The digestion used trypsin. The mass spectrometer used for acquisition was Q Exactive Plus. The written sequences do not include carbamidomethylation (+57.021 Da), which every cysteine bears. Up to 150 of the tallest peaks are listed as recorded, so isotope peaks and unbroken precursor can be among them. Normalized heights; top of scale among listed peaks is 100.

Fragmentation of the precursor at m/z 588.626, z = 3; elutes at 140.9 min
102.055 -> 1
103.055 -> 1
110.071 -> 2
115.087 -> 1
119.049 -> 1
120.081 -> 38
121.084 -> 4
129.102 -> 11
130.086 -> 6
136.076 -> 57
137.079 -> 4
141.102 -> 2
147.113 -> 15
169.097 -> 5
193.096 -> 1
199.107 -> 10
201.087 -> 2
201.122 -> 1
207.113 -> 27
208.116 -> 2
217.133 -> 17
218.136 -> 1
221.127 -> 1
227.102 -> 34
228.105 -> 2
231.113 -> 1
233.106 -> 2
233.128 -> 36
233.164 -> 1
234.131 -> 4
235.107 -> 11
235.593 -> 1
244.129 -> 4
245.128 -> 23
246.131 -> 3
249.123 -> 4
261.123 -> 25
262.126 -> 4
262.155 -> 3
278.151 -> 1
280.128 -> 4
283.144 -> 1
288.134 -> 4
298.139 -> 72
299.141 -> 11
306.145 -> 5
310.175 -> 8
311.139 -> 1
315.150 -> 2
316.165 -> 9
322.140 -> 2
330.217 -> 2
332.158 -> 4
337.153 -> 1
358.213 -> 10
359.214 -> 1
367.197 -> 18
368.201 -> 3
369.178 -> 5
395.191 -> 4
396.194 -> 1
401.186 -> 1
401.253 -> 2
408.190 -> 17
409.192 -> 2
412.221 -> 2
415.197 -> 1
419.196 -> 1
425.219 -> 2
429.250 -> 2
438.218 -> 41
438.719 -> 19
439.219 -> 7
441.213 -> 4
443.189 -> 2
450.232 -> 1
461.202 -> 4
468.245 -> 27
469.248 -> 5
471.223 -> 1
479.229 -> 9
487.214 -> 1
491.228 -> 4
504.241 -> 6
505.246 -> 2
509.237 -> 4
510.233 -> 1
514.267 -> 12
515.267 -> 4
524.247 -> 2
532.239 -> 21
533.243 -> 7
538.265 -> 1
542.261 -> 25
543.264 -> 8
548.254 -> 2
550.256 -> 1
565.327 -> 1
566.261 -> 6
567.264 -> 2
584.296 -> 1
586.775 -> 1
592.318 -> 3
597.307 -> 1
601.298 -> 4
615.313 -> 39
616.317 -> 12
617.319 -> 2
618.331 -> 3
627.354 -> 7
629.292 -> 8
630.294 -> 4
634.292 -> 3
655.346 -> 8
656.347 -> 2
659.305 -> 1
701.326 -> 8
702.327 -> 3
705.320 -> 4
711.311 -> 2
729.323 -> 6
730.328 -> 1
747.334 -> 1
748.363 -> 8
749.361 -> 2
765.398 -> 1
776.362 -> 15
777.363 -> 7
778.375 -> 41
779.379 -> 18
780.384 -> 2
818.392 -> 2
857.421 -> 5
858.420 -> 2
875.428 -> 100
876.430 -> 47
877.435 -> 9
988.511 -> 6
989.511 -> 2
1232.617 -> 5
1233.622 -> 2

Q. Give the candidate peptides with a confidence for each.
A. YAPEAPFLPYFTGYK, 99%

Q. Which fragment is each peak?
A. y1 = 147.113, y2 = 310.175, y3 = 367.197, y4 = 468.245, y5 = 615.313, y6 = 778.375, y7 = 875.428, y7(2+) = 438.218, y8 = 988.511, b2 = 235.107, b3 = 332.158, b4 = 461.202, b5 = 532.239, b6 = 629.292, b7 = 776.362, y1-18 = 129.102, y1-17 = 130.086, y4-18 = 450.232, y5-18 = 597.307, y7-18 = 857.421, b4-18 = 443.189, a2 = 207.113, a5 = 504.241, a6 = 601.298, a7 = 748.363, int(AP-28) = 141.102, int(AP) = 169.097, int(PE-28) = 199.107, int(EA) = 201.087, int(PF-28) = 217.133, int(FT-28) = 221.127, int(PE) = 227.102, int(FT-18) = 231.113, int(PY-28) = 233.128, int(PF) = 245.128, int(FT) = 249.123, int(PY) = 261.123, int(APE-18) = 280.128, int(YF-28) = 283.144, int(FTG-18) = 288.134, int(APE) = 298.139, int(FTG) = 306.145, int(YF) = 311.139, int(APF) = 316.165, int(TGY) = 322.140, int(PFL) = 358.213, int(APEA) = 369.178, int(PEAP) = 395.191, int(PYF) = 408.190, int(APFL) = 429.250, int(PYFT) = 509.237, int(PEAPF) = 542.261, int(PYFTG) = 566.261, int(PFLPY) = 618.331, int(PEAPFL) = 655.346, int(PYFTGY) = 729.323, int(PFLPYF) = 765.398, immonium E = 102.055, immonium F = 120.081, immonium Y = 136.076, immonium F isotope = 121.084, immonium Y isotope = 137.079, a2 isotope = 208.116, int(PF-28) isotope = 218.136, int(PE) isotope = 228.105, int(PY-28) isotope = 234.131, int(PF) isotope = 246.131, int(PY) isotope = 262.126, int(APE) isotope = 299.141, int(PFL) isotope = 359.214, y3 isotope = 368.201, int(PEAP) isotope = 396.194, int(PYF) isotope = 409.192, y7(2+) isotope = 438.719, y7(2+) 2nd isotope = 439.219, y4 isotope = 469.248, a5 isotope = 505.246, b5 isotope = 533.243, int(PEAPF) isotope = 543.264, int(PYFTG) isotope = 567.264, y5 isotope = 616.317, y5 2nd isotope = 617.319, b6 isotope = 630.294, int(PEAPFL) isotope = 656.347, int(PYFTGY) isotope = 730.328, a7 isotope = 749.361, b7 isotope = 777.363, y6 isotope = 779.379, y6 2nd isotope = 780.384, y7-18 isotope = 858.420, y7 isotope = 876.430, y7 2nd isotope = 877.435, y8 isotope = 989.511